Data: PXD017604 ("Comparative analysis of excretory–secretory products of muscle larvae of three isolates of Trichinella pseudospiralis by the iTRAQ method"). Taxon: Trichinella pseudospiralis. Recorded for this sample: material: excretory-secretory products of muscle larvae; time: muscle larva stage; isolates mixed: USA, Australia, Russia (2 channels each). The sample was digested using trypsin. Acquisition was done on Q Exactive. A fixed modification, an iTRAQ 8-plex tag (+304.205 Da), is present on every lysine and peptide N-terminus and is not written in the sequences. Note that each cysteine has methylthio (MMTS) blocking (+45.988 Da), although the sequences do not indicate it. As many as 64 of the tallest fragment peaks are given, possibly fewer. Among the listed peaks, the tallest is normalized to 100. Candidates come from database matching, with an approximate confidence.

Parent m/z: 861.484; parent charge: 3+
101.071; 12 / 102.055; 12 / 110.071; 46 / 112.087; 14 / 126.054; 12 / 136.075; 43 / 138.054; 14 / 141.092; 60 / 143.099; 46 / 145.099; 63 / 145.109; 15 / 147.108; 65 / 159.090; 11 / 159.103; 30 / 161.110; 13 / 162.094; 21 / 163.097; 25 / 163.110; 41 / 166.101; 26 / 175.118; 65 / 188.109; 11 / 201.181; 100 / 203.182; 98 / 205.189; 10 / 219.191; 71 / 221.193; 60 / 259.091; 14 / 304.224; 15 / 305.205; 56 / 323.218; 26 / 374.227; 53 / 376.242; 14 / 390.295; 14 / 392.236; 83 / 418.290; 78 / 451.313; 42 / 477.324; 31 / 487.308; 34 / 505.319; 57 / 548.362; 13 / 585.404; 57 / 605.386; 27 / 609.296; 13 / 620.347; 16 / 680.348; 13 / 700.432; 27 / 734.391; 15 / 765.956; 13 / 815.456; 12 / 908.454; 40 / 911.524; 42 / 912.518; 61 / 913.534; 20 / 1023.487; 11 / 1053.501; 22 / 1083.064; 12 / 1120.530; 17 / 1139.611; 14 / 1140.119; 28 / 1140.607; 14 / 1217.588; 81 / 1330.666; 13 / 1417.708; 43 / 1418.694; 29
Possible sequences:
#1 ISDNFGDVSKPNDIALLR [99%]
PTMs: only the fixed ones
Molecular formula: C100[13C]14H188N30[15N]2O35
Bond coverage: 9 of 17
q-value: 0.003
Neutral mass: 2581.430 Da
Order not fixed by the main ion series: F5-D7, V8-K10, P11-N12, I14-L17
Fragment assignments: 418.29: b1; 175.12: y1; 585.40: y5; 505.32: b2; 911.52: y8; 487.31: b2-H2O; 477.32: a2; 1140.12: b16-NH3^2 iso1; 700.43: y6; 1053.50: b7; 620.35: b3; 734.39: b4; 390.30: a1; 112.09: imm(R-NH3); 1139.61: b16-NH3^2; 1083.06: y17^2